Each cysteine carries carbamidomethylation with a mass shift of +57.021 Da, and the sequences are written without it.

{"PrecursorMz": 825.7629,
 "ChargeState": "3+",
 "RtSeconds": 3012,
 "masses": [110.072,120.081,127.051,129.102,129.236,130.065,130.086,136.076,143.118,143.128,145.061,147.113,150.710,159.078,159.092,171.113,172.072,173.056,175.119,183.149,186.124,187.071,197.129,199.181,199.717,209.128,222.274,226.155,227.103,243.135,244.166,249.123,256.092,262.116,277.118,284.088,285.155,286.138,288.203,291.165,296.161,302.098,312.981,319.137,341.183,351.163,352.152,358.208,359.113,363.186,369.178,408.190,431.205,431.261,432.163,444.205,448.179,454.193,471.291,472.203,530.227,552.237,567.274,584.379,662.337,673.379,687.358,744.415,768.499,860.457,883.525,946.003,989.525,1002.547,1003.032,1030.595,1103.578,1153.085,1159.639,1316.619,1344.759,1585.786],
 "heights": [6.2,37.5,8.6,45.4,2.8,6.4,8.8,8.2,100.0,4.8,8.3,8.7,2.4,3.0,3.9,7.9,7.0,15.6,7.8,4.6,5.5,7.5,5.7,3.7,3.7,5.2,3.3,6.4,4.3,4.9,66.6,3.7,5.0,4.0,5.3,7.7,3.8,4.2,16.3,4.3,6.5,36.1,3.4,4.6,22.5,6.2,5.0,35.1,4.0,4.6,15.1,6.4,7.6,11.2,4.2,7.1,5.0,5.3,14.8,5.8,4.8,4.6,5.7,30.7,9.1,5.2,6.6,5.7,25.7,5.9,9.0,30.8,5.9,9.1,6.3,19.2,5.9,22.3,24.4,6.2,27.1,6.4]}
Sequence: GLDGEIGNFEVGKEFDAILINPK (confidence 99%)
Modifications: none; Theoretical neutral mass: 2474.2693 Da; Mass error: -1.0 ppm; Explained intensity: 72%; Cleavages seen: 15 of 22; Protein: Guanine deaminase (GDA, Q9Y2T3); Protein positions: 381-403
Annotated peaks: 120.081 is imm F | 129.102 is y1-H2O | 130.086 is y1-NH3 | 143.118 is a2 | 145.061 is int. DG-CO | 147.113 is y1 | 159.078 is int. GE-CO | 171.113 is b2 | 172.072 is int. GN | 173.056 is int. DG | 186.124 is int. GK | 187.071 is int. GE | 226.155 is y2-H2O | 243.135 is int. EI | 244.166 is y2 | 249.123 is int. FE-CO | 277.118 is int. FE | 284.088 is int. DGE-H2O | 285.155 is int. IGN | 286.138 is b3 | 302.098 is int. DGE | 341.183 is y3-NH3 | 358.208 is y3 | 454.193 is b5-H2O | 471.291 is y4 | 472.203 is b5 | 567.274 is b6-H2O | 584.379 is y5 | 768.499 is y7 | 860.457 is y15^2 | 883.525 is y8 | 946.003 is y17^2 | 1002.547 is y18^2 | 1030.595 is y9 | 1153.085 is y21^2 | 1159.639 is y10 | 1344.759 is y12

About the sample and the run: Organism of origin: Homo sapiens. Precursors were fragmented using HCD.